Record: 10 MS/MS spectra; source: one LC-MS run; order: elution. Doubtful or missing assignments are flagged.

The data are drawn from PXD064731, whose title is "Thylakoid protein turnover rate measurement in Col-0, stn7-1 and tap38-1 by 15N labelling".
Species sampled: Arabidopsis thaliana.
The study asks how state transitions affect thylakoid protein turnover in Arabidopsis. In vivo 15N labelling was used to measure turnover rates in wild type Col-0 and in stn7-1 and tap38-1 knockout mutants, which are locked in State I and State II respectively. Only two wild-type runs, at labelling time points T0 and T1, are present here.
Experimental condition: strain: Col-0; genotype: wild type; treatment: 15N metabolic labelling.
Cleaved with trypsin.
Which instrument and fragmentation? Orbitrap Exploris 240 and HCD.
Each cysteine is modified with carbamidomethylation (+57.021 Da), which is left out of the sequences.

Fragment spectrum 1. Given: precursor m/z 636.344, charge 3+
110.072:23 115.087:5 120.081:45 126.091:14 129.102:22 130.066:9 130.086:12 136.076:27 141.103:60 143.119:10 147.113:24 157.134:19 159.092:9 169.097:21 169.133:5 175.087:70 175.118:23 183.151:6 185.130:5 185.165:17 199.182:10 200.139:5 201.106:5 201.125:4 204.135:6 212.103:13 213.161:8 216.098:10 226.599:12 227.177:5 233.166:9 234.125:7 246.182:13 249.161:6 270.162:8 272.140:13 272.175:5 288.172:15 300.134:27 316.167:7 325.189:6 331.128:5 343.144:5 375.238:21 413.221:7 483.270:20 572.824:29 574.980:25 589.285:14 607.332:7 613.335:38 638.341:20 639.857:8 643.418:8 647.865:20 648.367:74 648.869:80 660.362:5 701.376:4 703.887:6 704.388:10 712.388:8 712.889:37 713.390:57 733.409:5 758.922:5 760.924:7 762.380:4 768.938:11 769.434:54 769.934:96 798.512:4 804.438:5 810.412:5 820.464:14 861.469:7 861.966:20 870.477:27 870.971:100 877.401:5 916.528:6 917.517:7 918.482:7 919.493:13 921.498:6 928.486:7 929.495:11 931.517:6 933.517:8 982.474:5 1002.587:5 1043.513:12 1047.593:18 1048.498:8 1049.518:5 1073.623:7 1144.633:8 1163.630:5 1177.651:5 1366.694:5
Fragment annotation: 175.118 (y1 +R) | 375.238 (y3 +LS) | 660.362 (y6 +GLD) | 928.486 (y9 +GPN) | 647.865 (y12++ +PLR) | 712.388 (y13++ +E) | 768.938 (y14++ +L) | 918.482 (y16++ +PW(ox)) | 169.097 (b2 +AP) | 141.103 (a2) | 159.092 (Imm-W)
Proposed peptide: APW(ox)LEPLRGPNGLDLSR
Certainty: 40%
Not ruled out: anything else [60%]

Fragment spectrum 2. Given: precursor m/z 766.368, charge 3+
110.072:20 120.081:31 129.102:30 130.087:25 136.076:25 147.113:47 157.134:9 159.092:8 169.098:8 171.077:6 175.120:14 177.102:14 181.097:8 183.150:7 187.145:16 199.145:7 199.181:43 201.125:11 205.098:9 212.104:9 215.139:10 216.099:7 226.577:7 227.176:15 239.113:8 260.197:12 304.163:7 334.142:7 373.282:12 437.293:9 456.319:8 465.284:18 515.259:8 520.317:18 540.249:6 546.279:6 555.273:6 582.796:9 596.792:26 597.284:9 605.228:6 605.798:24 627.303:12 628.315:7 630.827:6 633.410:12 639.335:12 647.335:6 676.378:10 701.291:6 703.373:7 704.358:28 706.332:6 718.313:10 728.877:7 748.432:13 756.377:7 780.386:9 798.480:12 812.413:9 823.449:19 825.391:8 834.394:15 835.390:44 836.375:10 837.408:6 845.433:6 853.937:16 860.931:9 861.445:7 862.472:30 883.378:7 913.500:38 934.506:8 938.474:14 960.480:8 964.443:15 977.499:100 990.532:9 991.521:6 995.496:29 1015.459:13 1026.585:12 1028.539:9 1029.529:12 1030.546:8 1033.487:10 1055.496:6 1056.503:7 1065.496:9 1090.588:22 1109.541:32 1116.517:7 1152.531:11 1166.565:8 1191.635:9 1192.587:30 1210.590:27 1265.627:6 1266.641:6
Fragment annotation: 175.120 (y1 +R) | 304.163 (y2 +E) | 546.279 (y4 +LQ(deam)) | 647.335 (y5 +T) | 704.358 (y6 +G) | 835.390 (y7 +M) | 964.443 (y8 +E) | 1065.496 (y9 +T) | 1152.531 (y10 +S) | 1265.627 (y11 +L) | 706.332 (b7) | 834.394 (b8 +Q) | 1015.459 (b10-NH3) | 136.076 (Imm-Y) | 1266.641 (y11 isotope)
Proposed peptide: MPSAVGYQPTLSTEMGTLQ(deam)ER
Certainty: 85%
Not ruled out: anything else [15%]
Cleavages seen: 12 of 20

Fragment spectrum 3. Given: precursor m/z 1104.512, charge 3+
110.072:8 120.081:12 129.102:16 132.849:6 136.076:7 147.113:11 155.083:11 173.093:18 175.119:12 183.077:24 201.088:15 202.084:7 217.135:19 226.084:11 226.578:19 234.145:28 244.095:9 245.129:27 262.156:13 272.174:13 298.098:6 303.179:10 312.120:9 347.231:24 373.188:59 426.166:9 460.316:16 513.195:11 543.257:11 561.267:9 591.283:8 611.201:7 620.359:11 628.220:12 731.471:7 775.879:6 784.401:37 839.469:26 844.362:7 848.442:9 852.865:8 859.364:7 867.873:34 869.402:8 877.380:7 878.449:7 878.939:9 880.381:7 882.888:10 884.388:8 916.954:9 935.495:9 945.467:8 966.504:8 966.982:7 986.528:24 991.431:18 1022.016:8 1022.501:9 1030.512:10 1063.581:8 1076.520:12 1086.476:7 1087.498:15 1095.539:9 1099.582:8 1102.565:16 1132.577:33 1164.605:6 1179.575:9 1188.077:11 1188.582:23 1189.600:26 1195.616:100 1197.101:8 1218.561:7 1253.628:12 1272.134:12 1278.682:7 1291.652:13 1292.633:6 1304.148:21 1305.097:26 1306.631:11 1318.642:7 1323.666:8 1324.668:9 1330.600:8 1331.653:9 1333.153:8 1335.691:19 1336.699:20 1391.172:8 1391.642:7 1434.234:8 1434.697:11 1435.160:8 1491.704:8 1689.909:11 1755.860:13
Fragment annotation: 147.113 (y1 +K) | 234.145 (y2 +S) | 347.231 (y3 +I) | 460.316 (y4 +L) | 731.471 (y7 +GTL) | 1063.581 (y11) | 1278.682 (y14 +GGT) | 1335.691 (y15 +G) | 916.954 (y19++) | 966.504 (y20++ +V) | 1030.512 (y21++ +Q) | 1132.577 (y23++ +GF) | 1197.101 (y24++ +Q(deam)) | 1253.628 (y25++ +L) | 1391.172 (y27++ +DC) | 1434.697 (y28++ +S) | 1491.704 (y29++ +N) | 201.088 (b2 +EA) | 129.102 (y1-H2O) | 1318.642 (y15-NH3) | 1022.016 (y21-NH3++) | 1095.539 (y22-NH3++) | 1188.077 (y24-H2O++) | 1188.582 (y24-NH3++) | 1324.668 (y26-H2O++) | 183.077 (b2-H2O) | 312.120 (b3-H2O) | 426.166 (b4-H2O) | 513.195 (b5-H2O) | 628.220 (b6-H2O) | 173.093 (a2) | 202.084 (internal-GSG) | 110.072 (Imm-H) | 120.081 (Imm-F) | 1336.699 (y15 isotope)
Proposed peptide: EAENSDCLQ(deam)GFQVCHSLGGGTGSGMGTLLISK
Certainty: 85%
Not ruled out: EAENSDCLQGFQVCHSLGGGTGSGMGTLLISK selected as M+1 [10%]
The 1 Da shift has two readings: isotope or deamidation.
Cleavages seen: 18 of 31

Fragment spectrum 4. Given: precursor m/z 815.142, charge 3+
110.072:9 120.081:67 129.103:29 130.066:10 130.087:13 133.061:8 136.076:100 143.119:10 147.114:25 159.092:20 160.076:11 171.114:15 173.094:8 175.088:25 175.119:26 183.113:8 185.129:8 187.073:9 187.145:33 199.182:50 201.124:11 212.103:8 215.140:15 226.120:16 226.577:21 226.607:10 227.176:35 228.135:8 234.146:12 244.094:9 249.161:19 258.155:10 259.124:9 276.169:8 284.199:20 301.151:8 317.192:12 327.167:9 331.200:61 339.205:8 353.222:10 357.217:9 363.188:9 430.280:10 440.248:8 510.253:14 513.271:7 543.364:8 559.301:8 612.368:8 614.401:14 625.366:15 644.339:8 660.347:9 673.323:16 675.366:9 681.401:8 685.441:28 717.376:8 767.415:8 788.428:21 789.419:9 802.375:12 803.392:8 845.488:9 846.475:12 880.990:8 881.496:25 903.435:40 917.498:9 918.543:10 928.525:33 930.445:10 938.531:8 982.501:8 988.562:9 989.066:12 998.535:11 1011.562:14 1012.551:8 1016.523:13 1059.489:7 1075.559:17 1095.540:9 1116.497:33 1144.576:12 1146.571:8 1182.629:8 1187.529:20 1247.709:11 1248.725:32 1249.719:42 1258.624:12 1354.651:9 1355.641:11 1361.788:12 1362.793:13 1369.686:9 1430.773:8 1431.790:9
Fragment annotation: 147.114 (y1 +K) | 234.146 (y2 +S) | 331.200 (y3 +P) | 1361.788 (y12) | 681.401 (y12++) | 227.176 (b2 +LL) | 284.199 (b3 +G) | 129.103 (y1-H2O) | 130.087 (y1-NH3) | 928.525 (y18-NH3++) | 353.222 (b4-H2O) | 199.182 (a2) | 110.072 (Imm-H) | 1362.793 (y12 isotope)
Proposed peptide: LLGSVTIANGGVLPN(deam)IHQTLLPSK
Certainty: 20%
Not ruled out: LLGSVTIANGGVLPNIHQTLLPSK selected as M+1 [15%]; LLGSVTIANGGVLPNIHQ(deam)TLLPSK [15%]; LLGSVTIAN(deam)GGVLPNIHQTLLPSK [5%]; anything else [45%]

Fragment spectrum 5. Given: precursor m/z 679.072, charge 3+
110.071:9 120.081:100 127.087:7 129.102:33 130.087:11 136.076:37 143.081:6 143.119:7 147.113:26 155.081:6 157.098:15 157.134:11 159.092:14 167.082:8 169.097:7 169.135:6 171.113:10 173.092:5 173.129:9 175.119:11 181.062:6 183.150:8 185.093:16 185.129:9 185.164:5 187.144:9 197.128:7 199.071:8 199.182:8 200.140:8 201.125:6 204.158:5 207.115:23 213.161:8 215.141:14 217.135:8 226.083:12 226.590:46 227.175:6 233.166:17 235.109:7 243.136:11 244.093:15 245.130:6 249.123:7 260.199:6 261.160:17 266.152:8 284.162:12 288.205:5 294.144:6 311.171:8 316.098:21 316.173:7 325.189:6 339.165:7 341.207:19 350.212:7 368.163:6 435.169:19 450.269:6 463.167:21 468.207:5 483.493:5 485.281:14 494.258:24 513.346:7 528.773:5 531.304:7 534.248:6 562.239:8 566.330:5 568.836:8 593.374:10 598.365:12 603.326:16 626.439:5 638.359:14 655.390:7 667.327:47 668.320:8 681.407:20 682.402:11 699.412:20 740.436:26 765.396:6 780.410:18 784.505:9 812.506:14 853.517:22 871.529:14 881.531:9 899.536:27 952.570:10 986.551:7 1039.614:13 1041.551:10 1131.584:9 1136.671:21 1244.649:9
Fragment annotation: 147.113 (y1 +K) | 260.199 (y2 +L) | 187.144 (y3++ +L) | 593.374 (y5 +GY) | 740.436 (y6 +F) | 853.517 (y7 +I) | 952.570 (y8 +V) | 1039.614 (y9 +S) | 1136.671 (y10 +P) | 568.836 (y10++) | 157.098 (b1 +(fo)-K) | 485.281 (b4 +ITN) | 243.136 (b4++) | 598.365 (b5 +L) | 699.412 (b6 +T) | 350.212 (b6++) | 899.536 (b8 +LS) | 450.269 (b8++) | 130.087 (y1-NH3) | 129.102 (a1) | 871.529 (a8) | 266.152 (internal-PSV-H2O) | 284.162 (internal-PSV) | 368.163 (internal-FGY) | 120.081 (Imm-F) | 136.076 (Imm-Y)
Proposed peptide: (fo)-KITNLTLSPSVIFGYLLK
Certainty: 85%
Not ruled out: anything else [15%]
Cleavages seen: 13 of 17

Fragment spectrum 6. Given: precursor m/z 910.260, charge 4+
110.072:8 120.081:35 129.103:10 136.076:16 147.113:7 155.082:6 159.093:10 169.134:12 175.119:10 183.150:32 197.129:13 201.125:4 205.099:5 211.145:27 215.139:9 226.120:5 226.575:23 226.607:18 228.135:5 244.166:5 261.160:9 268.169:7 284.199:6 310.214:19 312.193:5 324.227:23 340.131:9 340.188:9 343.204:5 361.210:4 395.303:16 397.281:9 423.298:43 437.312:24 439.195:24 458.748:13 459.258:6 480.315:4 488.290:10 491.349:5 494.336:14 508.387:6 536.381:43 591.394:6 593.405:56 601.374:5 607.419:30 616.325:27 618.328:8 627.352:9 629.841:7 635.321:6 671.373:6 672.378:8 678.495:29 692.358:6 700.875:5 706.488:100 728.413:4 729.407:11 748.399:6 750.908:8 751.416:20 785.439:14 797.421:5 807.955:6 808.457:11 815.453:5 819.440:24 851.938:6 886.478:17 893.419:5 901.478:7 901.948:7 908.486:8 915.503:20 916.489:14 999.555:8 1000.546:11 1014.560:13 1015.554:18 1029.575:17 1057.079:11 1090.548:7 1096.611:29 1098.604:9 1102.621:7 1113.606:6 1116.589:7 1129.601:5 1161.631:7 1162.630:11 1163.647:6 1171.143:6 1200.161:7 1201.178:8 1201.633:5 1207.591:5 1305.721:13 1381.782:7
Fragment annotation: 175.119 (y1 +R) | 343.204 (y3 +PA) | 627.352 (y6 +GIN) | 728.413 (y7 +T) | 785.439 (y8 +G) | 886.478 (y9 +T) | 999.555 (y10 +I) | 1096.611 (y11 +P) | 1381.782 (y14 +ATI) | 1200.161 (y23++) | 340.131 (b3 +DSH) | 439.195 (b4 +V) | 635.321 (b6 +PV) | 748.399 (b7 +L) | 819.440 (b8 +A) | 916.489 (b9 +P) | 458.748 (b9++) | 1029.575 (b10 +L) | 807.955 (y16-NH3++) | 1162.630 (y22-H2O++) | 284.199 (internal-VLA) | 310.214 (internal-PVL) | 312.193 (internal-TIP) | 324.227 (internal-LPI) | 110.072 (Imm-H) | 120.081 (Imm-F) | 808.457 (y16-NH3++ isotope)
Proposed peptide: DSHVPVLAPLPIGFAVFM(ox)VHLATIPITGTGINPAR
Certainty: 85%
Not ruled out: DSHVPVLAPLP(ox)IGFAVFMVHLATIPITGTGINPAR [10%]
Same sequence; the site is what is uncertain.
Cleavages seen: 17 of 34

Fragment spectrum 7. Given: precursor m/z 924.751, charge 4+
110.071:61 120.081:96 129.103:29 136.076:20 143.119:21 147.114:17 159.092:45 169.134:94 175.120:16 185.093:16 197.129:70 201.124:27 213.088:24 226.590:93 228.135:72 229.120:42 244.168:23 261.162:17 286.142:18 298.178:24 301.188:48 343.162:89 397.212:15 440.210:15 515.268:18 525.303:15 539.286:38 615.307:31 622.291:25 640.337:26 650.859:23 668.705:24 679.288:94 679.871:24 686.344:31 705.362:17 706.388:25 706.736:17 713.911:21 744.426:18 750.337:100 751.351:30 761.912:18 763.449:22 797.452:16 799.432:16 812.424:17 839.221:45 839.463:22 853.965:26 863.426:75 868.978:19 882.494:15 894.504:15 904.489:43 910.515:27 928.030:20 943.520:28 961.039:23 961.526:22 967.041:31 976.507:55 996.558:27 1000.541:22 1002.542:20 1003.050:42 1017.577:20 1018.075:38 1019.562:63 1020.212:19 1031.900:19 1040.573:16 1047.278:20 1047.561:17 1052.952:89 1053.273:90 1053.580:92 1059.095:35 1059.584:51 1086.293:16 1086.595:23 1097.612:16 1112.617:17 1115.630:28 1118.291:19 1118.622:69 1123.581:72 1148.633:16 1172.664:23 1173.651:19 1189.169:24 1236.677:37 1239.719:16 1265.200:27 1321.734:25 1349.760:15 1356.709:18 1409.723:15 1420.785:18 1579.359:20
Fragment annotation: 175.120 (y1 +R) | 622.291 (y4 +HM(ox)Y) | 679.288 (y5 +G) | 750.337 (y6 +A) | 863.426 (y7 +I) | 976.507 (y8 +L) | 1123.581 (y9 +F) | 1236.677 (y10 +L) | 1349.760 (y11 +I) | 1420.785 (y12 +A) | 928.030 (y16++) | 996.558 (y17++ +H) | 1265.200 (y22++) | 1321.734 (y23++ +L) | 943.520 (y24+++ +W) | 1118.291 (y30+++) | 228.135 (b3 +GGL) | 343.162 (b4 +D) | 440.210 (b5 +P) | 539.286 (b6 +V) | 640.337 (b7 +T) | 1173.651 (b23++) | 615.307 (y5-CH4SO) | 686.344 (y6-CH4SO) | 1059.584 (y9-CH4SO) | 1172.664 (y10-CH4SO) | 1148.633 (b12-H2O) | 286.142 (internal-GLD) | 298.178 (internal-PVT) | 525.303 (internal-PVTGGL) | 110.071 (Imm-H) | 120.081 (Imm-F) | 136.076 (Imm-Y) | 159.092 (Imm-W) | 1118.622 (y30+++ isotope)
Proposed peptide: GGLDPVTGGLWLTDIAHHHLAIAILFLIAGHM(ox)YR selected as M+1
Certainty: 95%
Cleavages seen: 20 of 33

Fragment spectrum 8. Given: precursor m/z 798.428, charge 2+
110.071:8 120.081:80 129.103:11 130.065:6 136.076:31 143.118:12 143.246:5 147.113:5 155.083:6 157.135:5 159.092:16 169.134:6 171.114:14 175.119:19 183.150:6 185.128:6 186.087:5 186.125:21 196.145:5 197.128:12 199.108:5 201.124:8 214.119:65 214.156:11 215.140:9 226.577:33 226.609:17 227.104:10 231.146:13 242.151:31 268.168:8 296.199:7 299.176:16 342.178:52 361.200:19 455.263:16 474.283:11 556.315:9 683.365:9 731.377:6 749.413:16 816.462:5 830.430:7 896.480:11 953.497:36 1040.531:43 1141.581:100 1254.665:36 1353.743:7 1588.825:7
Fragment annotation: 175.119 (y1 +R) | 361.200 (y2 +W) | 474.283 (y3 +I) | 749.413 (y5 +FQ) | 896.480 (y6 +F) | 953.497 (y7 +G) | 1040.531 (y8 +S) | 1141.581 (y9 +T) | 1254.665 (y10 +I) | 214.119 (b2 +(carb)-GI) | 342.178 (b3 +Q) | 455.263 (b4 +I) | 556.315 (b5 +T) | 186.125 (a2) | 197.128 (internal-IT-H2O) | 214.156 (internal-IQ-CO) | 215.140 (internal-IT) | 242.151 (internal-IQ) | 120.081 (Imm-F) | 159.092 (Imm-W)
Proposed peptide: (carb)-GIQITSGFFQIWR
Certainty: 85%
Not ruled out: anything else [15%]
Cleavages seen: 10 of 12

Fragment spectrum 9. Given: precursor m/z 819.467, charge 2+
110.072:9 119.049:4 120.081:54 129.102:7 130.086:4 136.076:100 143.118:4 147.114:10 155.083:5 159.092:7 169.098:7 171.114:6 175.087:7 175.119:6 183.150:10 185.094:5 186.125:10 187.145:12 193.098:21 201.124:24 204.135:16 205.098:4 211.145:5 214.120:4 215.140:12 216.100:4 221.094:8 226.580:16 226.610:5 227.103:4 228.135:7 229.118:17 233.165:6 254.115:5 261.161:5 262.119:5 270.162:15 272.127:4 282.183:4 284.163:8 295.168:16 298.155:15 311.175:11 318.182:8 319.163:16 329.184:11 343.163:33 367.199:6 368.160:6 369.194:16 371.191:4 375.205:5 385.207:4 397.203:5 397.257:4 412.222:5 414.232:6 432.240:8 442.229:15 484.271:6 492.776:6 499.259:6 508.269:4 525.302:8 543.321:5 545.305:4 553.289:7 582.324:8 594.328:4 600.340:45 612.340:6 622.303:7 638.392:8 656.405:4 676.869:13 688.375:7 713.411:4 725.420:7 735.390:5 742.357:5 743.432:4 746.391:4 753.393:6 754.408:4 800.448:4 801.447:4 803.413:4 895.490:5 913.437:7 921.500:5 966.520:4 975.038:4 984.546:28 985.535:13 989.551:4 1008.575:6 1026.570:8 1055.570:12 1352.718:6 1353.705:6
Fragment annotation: 295.168 (y2 +YL) | 499.259 (y4 +FG) | 612.340 (y5 +I) | 895.490 (y8 +PSV) | 215.140 (b2 +IT) | 329.184 (b3 +N) | 543.321 (b5 +LT) | 656.405 (b6 +L) | 743.432 (b7 +S) | 1026.570 (b10 +PSV) | 311.175 (b3-H2O) | 525.302 (b5-H2O) | 638.392 (b6-H2O) | 725.420 (b7-H2O) | 1008.575 (b10-H2O) | 187.145 (a2) | 254.115 (internal-SPS-H2O) | 272.127 (internal-SPS) | 284.163 (internal-PSV) | 318.182 (internal-IFG) | 368.160 (internal-FGY) | 385.207 (internal-LSPS) | 120.081 (Imm-F) | 136.076 (Imm-Y)
Proposed peptide: ITNLTLSPSVIFGYL
Certainty: 99%
Cleavages seen: 8 of 14

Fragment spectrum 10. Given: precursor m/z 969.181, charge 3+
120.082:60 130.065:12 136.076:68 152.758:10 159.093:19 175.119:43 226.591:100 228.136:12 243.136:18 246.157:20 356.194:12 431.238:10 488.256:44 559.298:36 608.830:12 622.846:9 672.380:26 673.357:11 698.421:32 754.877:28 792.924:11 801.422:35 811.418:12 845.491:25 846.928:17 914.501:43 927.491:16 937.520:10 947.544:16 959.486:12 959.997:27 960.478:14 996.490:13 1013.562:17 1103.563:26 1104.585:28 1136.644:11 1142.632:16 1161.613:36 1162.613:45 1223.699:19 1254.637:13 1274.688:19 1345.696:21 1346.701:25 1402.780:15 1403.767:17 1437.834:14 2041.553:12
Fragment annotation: 175.119 (y1 +R) | 246.157 (y2 +A) | 431.238 (y4 +NA) | 488.256 (y5 +G) | 559.298 (y6 +A) | 672.380 (y7 +L) | 801.422 (y8 +E) | 914.501 (y9 +L) | 1013.562 (y10 +V) | 1142.632 (y11 +E) | 228.136 (b3 +LGG) | 356.194 (b5 +GA) | 1103.563 (b12) | 1345.696 (b14 +LE) | 136.076 (Imm-Y) | 1346.701 (b14 isotope)
Proposed peptide: LGGGAPVYM(ox)AAVLEYLAAEVLELAGNAAR
Certainty: 95%
Cleavages seen: 14 of 28